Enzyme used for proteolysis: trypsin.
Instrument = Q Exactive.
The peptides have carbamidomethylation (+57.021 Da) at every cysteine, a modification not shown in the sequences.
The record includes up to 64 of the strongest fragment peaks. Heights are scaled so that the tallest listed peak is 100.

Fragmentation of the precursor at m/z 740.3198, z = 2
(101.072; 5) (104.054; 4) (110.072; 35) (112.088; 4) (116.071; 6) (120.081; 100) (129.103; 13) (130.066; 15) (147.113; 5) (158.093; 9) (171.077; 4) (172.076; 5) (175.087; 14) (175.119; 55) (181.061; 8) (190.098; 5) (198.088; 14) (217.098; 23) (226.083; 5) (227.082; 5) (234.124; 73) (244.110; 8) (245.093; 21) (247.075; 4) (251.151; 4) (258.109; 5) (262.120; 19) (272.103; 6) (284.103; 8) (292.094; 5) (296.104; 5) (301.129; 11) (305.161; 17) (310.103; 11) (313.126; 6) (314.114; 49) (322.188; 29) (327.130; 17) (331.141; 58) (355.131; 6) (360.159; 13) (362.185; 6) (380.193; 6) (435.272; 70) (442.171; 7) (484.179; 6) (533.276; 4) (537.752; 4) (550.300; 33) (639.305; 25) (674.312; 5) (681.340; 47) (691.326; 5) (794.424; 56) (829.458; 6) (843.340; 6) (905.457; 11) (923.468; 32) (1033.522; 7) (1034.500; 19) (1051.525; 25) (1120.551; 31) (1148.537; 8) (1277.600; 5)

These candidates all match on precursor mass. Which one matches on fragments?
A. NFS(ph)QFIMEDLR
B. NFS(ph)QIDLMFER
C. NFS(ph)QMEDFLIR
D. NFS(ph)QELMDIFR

D
Matched b and y fragment ions: 4 for A, 4 for B, 4 for C and 9 for D.

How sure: 0.99
Ions assigned: 101.072 [imm. Q], 104.054 [imm. M], 112.088 [imm. R-NH3], 120.081 [imm. F], 158.093 [y1-NH3], 175.119 [y1], 234.124 [a2], 244.110 [b2-H2O], 245.093 [b2-NH3], 247.075 [internal MD], 258.109 [internal QE], 262.120 [b2], 305.161 [y2-NH3], 322.188 [y2], 331.141 [b3-H3PO4], 360.159 [internal LMD], 435.272 [y3], 533.276 [y4-NH3], 550.300 [y4], 681.340 [y5], 794.424 [y6], 905.457 [y7-H2O], 923.468 [y7], 1033.522 [y8-H2O], 1034.500 [y8-NH3], 1051.525 [y8], 1120.551 [y9-H3PO4]